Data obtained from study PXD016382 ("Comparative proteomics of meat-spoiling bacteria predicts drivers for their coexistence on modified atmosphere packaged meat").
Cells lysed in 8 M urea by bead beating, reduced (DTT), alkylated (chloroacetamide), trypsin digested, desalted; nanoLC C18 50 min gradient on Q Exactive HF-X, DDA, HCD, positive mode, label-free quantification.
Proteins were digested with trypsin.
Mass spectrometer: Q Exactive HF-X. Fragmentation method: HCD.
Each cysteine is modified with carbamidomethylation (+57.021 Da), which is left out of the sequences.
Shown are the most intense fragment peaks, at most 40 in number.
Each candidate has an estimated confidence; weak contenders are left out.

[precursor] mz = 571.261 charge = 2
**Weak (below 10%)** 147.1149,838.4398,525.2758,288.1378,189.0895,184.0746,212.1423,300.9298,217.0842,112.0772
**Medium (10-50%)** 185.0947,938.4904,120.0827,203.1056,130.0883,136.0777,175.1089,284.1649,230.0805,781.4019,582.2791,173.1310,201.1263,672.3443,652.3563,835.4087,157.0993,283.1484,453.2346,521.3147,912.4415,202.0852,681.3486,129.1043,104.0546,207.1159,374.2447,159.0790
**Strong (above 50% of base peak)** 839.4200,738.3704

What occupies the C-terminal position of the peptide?
That is lysine (K).

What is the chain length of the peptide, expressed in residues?
A total of 10 residues.

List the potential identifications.
NDMEMFGAVK
Confidence: secure, 99%

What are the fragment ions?
Imm-F 120.0827; y1-NH3 130.0883; b2 230.0805; y7 781.4019; y6 652.3563; y5 521.3147; y8 912.4415; a2 202.0852; y1-H2O 129.1043; Imm-M 104.0546; y4 374.2447; y1 147.1149